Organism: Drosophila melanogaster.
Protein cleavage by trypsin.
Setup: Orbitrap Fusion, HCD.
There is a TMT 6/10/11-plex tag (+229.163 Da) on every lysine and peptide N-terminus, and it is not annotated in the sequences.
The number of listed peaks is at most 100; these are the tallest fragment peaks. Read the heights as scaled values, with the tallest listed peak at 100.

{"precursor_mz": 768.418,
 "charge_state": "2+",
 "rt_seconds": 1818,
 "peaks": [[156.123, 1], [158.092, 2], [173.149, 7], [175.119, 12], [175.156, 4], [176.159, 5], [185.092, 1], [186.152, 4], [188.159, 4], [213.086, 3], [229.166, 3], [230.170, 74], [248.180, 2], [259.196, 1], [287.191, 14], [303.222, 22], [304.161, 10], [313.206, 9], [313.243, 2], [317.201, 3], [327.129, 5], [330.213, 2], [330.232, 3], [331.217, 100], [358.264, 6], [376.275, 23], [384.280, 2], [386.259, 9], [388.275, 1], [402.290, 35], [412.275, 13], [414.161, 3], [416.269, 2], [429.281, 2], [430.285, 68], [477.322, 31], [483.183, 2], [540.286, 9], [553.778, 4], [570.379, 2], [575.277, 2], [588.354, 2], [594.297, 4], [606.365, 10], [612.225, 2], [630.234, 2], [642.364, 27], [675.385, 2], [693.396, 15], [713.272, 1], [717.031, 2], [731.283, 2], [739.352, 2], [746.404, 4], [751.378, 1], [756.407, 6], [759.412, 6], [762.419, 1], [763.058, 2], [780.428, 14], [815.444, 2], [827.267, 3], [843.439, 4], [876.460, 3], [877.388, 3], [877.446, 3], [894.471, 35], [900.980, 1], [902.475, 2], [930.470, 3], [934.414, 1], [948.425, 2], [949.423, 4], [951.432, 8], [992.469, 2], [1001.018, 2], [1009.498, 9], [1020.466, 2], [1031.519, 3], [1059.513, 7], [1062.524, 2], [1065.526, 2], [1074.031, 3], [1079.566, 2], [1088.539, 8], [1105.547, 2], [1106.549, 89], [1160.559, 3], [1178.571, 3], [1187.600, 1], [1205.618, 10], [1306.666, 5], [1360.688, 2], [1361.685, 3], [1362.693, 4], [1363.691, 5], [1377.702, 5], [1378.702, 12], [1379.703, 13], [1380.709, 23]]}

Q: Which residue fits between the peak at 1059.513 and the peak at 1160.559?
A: Between the peaks lies a gap of 101.046, matching threonine (T), for which the residue mass is 101.048.

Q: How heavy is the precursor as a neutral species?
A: It is 1534.821 Da, since (m/z − 1.00728) × 2 gives that value.

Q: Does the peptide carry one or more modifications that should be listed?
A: No.

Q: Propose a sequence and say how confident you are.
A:
* TVPDNSSETK (confidence 0.99)

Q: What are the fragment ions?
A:
376.275  y1 +K
477.322  y2 +T
606.365  y3 +E
693.396  y4 +S
780.428  y5 +S
894.471  y6 +N
1009.498  y7 +D
1106.549  y8 +P
553.778  y8++
1205.618  y9 +V
331.217  b1 +T
430.285  b2 +V
642.364  b4 +PD
756.407  b5 +N
843.439  b6 +S
930.470  b7 +S
1059.513  b8 +E
1160.559  b9 +T
358.264  y1-H2O
588.354  y3-H2O
675.385  y4-H2O
762.419  y5-H2O
876.460  y6-H2O
877.446  y6-NH3
992.469  y7-NH3
1088.539  y8-H2O
1187.600  y9-H2O
412.275  b2-H2O
303.222  a1
402.290  a2
815.444  a6
902.475  a7
1031.519  a8
759.412  precursor-H2O++
185.092  internal PD-CO
213.086  internal PD
327.129  internal PDN
414.161  internal PDNS
630.234  internal PDNSSE
230.170  whole tag

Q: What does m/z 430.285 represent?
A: Peak at m/z 430.285, assigned b2: the first 2 residues (TV), charge 1+.

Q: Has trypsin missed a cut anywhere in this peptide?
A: Count: 0.